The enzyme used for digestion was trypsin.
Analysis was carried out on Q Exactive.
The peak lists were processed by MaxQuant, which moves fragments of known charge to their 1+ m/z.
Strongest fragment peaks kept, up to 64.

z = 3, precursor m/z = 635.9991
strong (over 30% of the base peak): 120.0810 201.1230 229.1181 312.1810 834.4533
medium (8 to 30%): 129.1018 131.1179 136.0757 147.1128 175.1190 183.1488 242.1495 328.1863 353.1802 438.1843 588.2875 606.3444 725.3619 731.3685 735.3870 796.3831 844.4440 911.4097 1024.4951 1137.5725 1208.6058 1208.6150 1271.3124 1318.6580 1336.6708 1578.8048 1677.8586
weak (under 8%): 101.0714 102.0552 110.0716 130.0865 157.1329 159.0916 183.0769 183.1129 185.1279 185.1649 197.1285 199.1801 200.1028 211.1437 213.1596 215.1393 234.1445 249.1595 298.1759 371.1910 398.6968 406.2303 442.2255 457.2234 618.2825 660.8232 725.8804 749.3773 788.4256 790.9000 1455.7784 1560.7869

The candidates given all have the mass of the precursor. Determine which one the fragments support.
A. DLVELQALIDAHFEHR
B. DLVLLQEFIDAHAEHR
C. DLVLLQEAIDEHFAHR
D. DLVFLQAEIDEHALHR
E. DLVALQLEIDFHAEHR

Candidate A, DLVELQALIDAHFEHR. The b and y ions that match come to 15 for A, 6 for B, 10 for C, 7 for D and 10 for E.

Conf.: confident
Fragment assignments:
101.0714  immonium Q
102.0552  immonium E
110.0716  immonium H
120.0810  immonium F
157.1329  internal AL-28
175.1190  y1
185.1279  internal AL
185.1649  internal LV-28
200.1028  internal QA
201.1230  a2
213.1596  internal LV
229.1181  b2
242.1495  internal LQ
312.1810  y2
328.1863  b3
353.1802  internal ELQ-18
371.1910  internal ELQ
398.6968  y6^2
442.2255  internal ELQA
457.2234  b4
588.2875  y4
796.3831  y6
911.4097  y7
1024.4951  y8
1137.5725  y9
1208.6150  y10
1318.6580  y11-18
1336.6708  y11
1560.7869  y13-18
1578.8048  y13
1677.8586  y14